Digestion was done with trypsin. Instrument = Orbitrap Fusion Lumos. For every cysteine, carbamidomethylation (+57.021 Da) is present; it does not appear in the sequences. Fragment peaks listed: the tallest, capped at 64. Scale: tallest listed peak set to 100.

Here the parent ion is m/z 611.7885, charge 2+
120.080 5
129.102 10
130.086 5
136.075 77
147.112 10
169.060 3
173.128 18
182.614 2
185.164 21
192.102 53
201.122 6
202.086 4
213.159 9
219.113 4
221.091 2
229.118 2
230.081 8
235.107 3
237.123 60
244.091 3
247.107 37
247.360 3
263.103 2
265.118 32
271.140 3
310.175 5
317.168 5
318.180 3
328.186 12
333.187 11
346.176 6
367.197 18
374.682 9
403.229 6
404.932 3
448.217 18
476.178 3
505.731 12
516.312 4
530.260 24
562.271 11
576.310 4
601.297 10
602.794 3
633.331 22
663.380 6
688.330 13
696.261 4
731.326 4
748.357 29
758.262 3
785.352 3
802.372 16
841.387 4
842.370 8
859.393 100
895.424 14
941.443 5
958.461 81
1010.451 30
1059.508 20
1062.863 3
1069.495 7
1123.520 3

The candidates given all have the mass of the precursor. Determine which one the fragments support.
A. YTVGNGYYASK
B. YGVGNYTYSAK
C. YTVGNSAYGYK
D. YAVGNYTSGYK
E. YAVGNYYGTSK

C, which is YTVGNSAYGYK. Matches (b and y ions) = 8 for A, 4 for B, 11 for C, 6 for D and 4 for E.

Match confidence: high, 99%
Annotated peaks: 147.112 -> y1 | 310.175 -> y2 | 367.197 -> y3 | 530.260 -> y4 | 601.297 -> y5 | 688.330 -> y6 | 802.372 -> y7 | 859.393 -> y8 | 958.461 -> y9 | 1059.508 -> y10 | 265.118 -> b2 | 129.102 -> y1-H2O | 130.086 -> y1-NH3 | 785.352 -> y7-NH3 | 841.387 -> y8-H2O | 842.370 -> y8-NH3 | 941.443 -> y9-NH3 | 247.107 -> b2-H2O | 346.176 -> b3-H2O | 237.123 -> a2 | 173.128 -> int(TV-CO) | 201.122 -> int(TV) | 221.091 -> int(YG) | 235.107 -> int(AY) | 271.140 -> int(VGN) | 136.075 -> immonium Y